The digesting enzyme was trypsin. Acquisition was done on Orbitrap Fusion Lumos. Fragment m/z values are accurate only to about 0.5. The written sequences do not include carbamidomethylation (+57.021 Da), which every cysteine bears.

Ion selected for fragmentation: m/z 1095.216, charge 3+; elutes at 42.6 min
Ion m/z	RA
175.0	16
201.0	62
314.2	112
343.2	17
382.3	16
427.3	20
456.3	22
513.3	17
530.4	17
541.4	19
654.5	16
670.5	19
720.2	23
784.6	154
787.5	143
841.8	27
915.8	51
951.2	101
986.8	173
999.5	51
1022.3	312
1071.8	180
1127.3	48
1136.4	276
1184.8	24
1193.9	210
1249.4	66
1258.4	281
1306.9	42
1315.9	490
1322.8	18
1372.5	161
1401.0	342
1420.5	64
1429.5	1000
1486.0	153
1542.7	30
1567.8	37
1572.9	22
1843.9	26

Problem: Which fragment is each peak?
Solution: 175.0 = y1; 201.0 = b2; 314.2 = b3; 427.3 = b4; 456.3 = a5; 530.4 = y4; 541.4 = b6; 654.5 = b7; 720.2 = y13 2+; 784.6 = y14 2+; 787.5 = y7; 841.8 = y15 2+; 951.2 = y17 2+; 986.8 = y18 2+; 999.5 = y9; 1022.3 = y19 2+; 1071.8 = y20 2+ or y30 3+; 1136.4 = y21 2+; 1184.8 = y22-H2O 2+; 1193.9 = y22 2+; 1258.4 = y23 2+; 1315.9 = y24 2+; 1372.5 = y25 2+; 1401.0 = y26 2+; 1429.5 = y27 2+; 1486.0 = y28 2+; 1542.7 = y29 2+; 1567.8 = y14

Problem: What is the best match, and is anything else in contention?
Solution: AELLGGLDEDEVAAAFDEVALRPDAGELIER
Posterior probability: 99%
Could also be: none close

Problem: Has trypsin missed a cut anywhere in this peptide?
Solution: The peptide contains none.

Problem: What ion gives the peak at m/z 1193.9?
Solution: m/z 1193.9 is due to y22 2+, that is, the last 22 residues (DEVAAAFDEVALRPDAGELIER), charge 2+.